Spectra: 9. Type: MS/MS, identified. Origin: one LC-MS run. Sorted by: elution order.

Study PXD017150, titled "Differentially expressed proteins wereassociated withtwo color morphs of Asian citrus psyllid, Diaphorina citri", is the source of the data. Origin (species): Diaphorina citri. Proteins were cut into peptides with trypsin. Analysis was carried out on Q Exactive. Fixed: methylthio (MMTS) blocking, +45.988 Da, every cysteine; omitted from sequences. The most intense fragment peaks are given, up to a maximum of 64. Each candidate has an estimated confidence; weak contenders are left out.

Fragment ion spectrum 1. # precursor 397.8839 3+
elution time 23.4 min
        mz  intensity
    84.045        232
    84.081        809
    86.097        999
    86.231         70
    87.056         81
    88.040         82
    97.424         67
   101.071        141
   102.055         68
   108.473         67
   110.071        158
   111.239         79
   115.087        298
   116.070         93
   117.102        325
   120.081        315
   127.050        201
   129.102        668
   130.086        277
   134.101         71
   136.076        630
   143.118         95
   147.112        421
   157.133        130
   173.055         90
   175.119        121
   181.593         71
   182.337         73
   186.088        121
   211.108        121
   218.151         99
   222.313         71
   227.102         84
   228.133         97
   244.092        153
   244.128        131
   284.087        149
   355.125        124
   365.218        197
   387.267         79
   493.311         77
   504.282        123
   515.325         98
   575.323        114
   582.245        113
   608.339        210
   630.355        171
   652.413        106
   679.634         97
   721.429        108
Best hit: VQGDALDKFAK
Chance of being right: 99%
Chemical formula: C53H86N14O17; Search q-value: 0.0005; Observed mass: 1190.630 Da
Annotated peaks: {"Imm-L/I": 86.097, "Imm-K-NH3": 84.081, "y1-H2O": 129.102, "y1": 147.112, "Imm-F": 120.081, "y1-NH3": 130.086, "Imm-Q-NH3": 84.045, "y5": 608.339, "y3": 365.218, "int. GDA": 244.092, "Imm-Q": 101.071, "int. LDKF": 504.282, "b2-NH3": 211.108, "y6": 721.429, "y2": 218.151, "b2": 228.133, "Imm-D": 88.040, "y4": 493.311}

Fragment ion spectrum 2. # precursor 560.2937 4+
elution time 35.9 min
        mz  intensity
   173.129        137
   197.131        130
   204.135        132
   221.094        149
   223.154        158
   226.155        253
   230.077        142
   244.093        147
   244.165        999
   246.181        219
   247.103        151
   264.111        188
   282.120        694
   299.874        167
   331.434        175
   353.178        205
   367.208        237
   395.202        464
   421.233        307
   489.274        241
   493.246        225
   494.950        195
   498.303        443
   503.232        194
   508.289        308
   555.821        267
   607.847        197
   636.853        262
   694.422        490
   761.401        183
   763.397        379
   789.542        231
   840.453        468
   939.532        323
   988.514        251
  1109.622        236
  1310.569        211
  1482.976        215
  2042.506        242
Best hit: IGSHITGGDQYGLVHENTLVK
Chance of being right: 90%
Chemical formula: C98H156N28O32; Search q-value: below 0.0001; Observed mass: 2237.146 Da
Annotated peaks: {"int. GSH": 282.120, "y7": 840.453, "b4": 395.202, "y8": 939.532, "b5": 508.289, "y11(2+)": 636.853, "a4": 367.208, "y10": 1109.622, "y2": 246.181, "int. GSH-H2O": 264.111, "int. GGD": 230.077}

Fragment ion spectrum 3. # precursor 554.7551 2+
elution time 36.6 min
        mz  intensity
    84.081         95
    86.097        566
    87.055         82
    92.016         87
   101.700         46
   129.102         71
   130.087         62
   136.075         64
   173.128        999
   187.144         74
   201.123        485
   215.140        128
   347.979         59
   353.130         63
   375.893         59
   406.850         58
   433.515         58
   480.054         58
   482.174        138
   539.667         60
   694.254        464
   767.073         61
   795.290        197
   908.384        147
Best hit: SLLTPDEGCK
Chance of being right: 99%
Chemical formula: C45H77N11O17S2; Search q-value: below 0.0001; Observed mass: 1107.496 Da
Annotated peaks: {"a2": 173.128, "Imm-L/I": 86.097, "b2": 201.123, "y6": 694.254, "y8": 908.384, "y4": 482.174, "int. LT": 215.140, "Imm-K-NH3": 84.081, "int. LT-CO": 187.144, "y1-H2O": 129.102, "y3": 353.130, "y1-NH3": 130.087}

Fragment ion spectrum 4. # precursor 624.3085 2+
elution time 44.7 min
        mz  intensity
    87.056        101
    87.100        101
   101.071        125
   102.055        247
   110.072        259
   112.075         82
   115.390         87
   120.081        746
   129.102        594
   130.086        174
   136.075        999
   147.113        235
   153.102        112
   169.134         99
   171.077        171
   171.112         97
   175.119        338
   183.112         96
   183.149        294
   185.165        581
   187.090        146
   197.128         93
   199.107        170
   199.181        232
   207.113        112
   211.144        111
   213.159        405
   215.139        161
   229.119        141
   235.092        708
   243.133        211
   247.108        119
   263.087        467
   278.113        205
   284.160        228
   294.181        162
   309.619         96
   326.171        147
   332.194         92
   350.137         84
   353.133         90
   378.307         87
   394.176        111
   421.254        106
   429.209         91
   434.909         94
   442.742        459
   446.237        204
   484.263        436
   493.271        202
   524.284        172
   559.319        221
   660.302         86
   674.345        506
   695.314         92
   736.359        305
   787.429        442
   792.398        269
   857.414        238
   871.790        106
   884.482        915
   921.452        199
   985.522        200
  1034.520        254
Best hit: LCTPLDINNAK
Chance of being right: 99%
Chemical formula: C52H90N14O17S2; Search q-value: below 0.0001; Observed mass: 1246.602 Da
Annotated peaks: {"y8": 884.482, "a2": 235.092, "y1-H2O": 129.102, "y6": 674.345, "b2": 263.087, "y8(2+)": 442.742, "y7": 787.429, "y9-H2O(2+)": 484.263, "y1": 147.113, "y5": 559.319, "y4": 446.237, "y9(2+)": 493.271, "y9": 985.522, "y1-NH3": 130.086, "int. PLD": 326.171, "Imm-N": 87.056, "y3": 332.194, "y4-NH3": 429.209}

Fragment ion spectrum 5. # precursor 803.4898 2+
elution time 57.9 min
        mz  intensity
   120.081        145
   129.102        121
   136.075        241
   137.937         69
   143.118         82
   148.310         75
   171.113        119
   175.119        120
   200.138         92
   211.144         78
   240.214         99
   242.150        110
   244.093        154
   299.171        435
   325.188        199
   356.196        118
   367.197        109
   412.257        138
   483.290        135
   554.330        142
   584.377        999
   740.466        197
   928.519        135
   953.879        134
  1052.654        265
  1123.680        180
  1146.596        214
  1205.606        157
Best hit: AVQLAAAQIGVPLNLK
Chance of being right: 90%
Chemical formula: C73H128N20O20; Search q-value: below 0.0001; Observed mass: 1604.965 Da
Annotated peaks: {"y5": 584.377, "b3": 299.171, "y10": 1052.654, "int. PLN": 325.188, "y7": 740.466, "y11": 1123.680, "b6": 554.330, "b4": 412.257, "b5": 483.290, "y1-H2O": 129.102, "b2": 171.113, "int. QL": 242.150, "a2": 143.118, "int. PL": 211.144}

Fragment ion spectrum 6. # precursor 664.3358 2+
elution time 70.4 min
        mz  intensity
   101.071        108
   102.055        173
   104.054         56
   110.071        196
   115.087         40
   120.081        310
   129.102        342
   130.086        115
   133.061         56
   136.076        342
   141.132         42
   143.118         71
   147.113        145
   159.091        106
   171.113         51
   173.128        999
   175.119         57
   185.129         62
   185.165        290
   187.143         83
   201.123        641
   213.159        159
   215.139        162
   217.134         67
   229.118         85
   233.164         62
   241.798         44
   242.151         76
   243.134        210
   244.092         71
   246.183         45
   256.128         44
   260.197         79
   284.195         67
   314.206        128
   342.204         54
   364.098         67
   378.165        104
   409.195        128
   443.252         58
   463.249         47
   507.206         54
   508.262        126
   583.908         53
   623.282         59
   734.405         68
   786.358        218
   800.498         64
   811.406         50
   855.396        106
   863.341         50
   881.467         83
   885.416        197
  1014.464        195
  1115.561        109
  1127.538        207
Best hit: SILEVYDVCIK
Chance of being right: 99%
Chemical formula: C59H98N12O18S2; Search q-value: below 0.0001; Observed mass: 1326.657 Da
Annotated peaks: {"a2": 173.128, "b2": 201.123, "y1-H2O": 129.102, "Imm-Y": 136.076, "y6": 786.358, "int. LE": 243.134, "y9": 1127.538, "y7": 885.416, "y8": 1014.464, "Imm-E": 102.055, "int. LE-CO": 215.139, "y1": 147.113, "y3": 409.195, "b3": 314.206, "y4": 508.262, "y1-NH3": 130.086, "int. VYD": 378.165, "int. EV": 229.118, "y2": 260.197, "int. DVC": 364.098, "y5": 623.282, "b4": 443.252, "int. LEV": 342.204, "int. EVYD": 507.206}

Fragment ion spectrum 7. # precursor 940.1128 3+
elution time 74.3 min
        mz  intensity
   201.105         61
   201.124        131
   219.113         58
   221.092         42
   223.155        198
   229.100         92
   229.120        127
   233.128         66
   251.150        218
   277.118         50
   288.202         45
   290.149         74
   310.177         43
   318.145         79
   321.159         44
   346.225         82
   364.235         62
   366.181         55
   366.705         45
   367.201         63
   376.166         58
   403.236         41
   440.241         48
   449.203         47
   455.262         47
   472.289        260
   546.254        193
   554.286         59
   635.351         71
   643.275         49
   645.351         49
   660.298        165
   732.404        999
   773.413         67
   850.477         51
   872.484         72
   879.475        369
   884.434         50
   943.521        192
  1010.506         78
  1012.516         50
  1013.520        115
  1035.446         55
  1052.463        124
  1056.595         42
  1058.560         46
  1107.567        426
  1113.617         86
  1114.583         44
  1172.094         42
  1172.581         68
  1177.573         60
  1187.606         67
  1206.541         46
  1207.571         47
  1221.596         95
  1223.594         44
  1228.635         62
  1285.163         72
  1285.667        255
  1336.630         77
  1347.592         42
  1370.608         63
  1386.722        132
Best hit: EVVGYGFNGEPGYIDNPMFPYPSIR
Chance of being right: 99%
Chemical formula: C131H184N30O38S; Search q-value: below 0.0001; Observed mass: 2817.317 Da
Annotated peaks: {"y6": 732.404, "y9": 1107.567, "y7": 879.475, "y4": 472.289, "int. PGYID": 546.254, "y11-NH3(2+)": 660.298, "a2": 201.124, "b2": 229.120, "b10": 1052.463, "y10": 1221.596, "int. PM": 229.100, "int. PGY": 318.145, "y8": 1010.506, "y11": 1336.630, "y5": 635.351, "b4-H2O": 367.201, "int. PM-CO": 201.105, "y9(2+)": 554.286, "int. PMF": 376.166, "b10-NH3": 1035.446, "y7(2+)": 440.241, "int. GYID": 449.203, "y4-NH3": 455.262, "b12": 1206.541, "y2": 288.202, "y6(2+)": 366.705, "b3-H2O": 310.177, "int. GY": 221.092}

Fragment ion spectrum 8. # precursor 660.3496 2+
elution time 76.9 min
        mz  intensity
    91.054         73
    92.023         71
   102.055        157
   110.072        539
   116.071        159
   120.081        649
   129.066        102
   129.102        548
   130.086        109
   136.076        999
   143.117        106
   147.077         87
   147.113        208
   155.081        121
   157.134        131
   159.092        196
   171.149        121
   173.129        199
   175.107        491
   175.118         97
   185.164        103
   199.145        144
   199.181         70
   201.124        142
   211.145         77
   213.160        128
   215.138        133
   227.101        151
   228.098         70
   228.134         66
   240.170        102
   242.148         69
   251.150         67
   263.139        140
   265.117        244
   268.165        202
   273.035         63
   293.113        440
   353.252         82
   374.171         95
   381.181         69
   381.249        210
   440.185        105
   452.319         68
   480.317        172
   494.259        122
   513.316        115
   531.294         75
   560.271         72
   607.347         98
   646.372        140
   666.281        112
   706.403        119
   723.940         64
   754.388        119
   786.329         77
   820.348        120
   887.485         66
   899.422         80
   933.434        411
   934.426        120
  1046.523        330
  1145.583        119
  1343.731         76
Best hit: YEFPEPGLLVVG
Chance of being right: 99%
Chemical formula: C64H94N12O18; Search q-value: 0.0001; Observed mass: 1318.685 Da
Annotated peaks: {"Imm-Y": 136.076, "Imm-F": 120.081, "y2": 175.107, "b2": 293.113, "b8": 933.434, "b9": 1046.523, "a2": 265.117, "int. PGLL": 381.249, "int. PGL": 268.165, "int. PGLLV": 480.317, "Imm-E": 102.055, "int. PEPGL": 494.259, "b7": 820.348, "b10": 1145.583, "b5": 666.281, "b3": 440.185, "int. PEPGLL": 607.347, "int. EFP": 374.171}

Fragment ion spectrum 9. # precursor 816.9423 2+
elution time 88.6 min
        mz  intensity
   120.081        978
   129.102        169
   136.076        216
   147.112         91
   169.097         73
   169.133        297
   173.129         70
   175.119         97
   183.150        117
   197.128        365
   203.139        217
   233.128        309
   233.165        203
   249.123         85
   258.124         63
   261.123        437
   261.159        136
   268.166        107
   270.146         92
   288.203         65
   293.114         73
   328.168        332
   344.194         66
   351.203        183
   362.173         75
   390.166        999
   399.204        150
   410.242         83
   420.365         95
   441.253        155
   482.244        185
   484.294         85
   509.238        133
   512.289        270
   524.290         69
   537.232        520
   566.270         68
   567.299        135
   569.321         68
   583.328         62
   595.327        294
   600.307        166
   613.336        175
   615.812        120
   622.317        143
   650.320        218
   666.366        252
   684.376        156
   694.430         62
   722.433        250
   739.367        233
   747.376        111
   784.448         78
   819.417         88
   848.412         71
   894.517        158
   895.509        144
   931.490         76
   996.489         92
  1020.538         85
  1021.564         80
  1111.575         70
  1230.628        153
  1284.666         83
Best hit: TAPVMLAPIPYEFIA
Chance of being right: 90%
Chemical formula: C79H121N15O20S; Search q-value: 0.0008; Observed mass: 1631.870 Da
Annotated peaks: {"int. PYE": 390.166, "Imm-F": 120.081, "int. PYEF": 537.232, "int. PVM": 328.168, "b6-H2O": 595.327, "int. PVMLA": 512.289, "b7-H2O": 666.366, "y6": 739.367, "int. PYEFI": 650.320, "y2": 203.139, "Imm-Y": 136.076, "b5-H2O": 482.244, "b4-H2O": 351.203, "b6": 613.336, "int. PIPYE": 600.307, "b9": 894.517, "b7": 684.376, "int. PVML": 441.253, "int. APVM": 399.204, "int. PIPYEF": 747.376, "int. APV": 268.166, "b3": 270.146, "y9": 1020.538, "y8-H2O": 931.490}